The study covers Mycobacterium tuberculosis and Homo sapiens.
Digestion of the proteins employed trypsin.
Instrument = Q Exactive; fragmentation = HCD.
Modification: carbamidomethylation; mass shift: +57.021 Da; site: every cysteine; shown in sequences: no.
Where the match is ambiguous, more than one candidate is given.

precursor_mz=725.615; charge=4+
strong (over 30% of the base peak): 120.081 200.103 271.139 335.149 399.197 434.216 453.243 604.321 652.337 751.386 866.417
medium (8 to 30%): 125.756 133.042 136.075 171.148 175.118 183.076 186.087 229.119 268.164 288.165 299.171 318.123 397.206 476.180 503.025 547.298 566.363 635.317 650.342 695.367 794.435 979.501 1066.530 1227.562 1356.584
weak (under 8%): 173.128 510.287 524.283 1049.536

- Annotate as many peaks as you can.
  imm F (120.081); imm C(cam) (133.042); y1+ (175.118); b2-NH3+ (183.076); int. GQ (186.087); b2+ (200.103); int. VE (229.119); int. PLG (268.164); b3+ (271.139); int. LGQ (299.171); y2-NH3+ (318.123); y2+ (335.149); int. PLGE (397.206); b4+ (399.197); y3+ (434.216); int. VECS (476.180); int. PLGEL (510.287); y4+ (547.298); y5+ (604.321); b7-NH3+ (635.317); b7+ (652.337); y6+ (751.386); y7+ (866.417); y8+ (979.501); y9+ (1066.530)

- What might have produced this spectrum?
  AQAQPGVPLGELGQVVECSLDFGLVCR (99%)

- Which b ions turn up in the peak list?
  b2, b3, b4 and b7.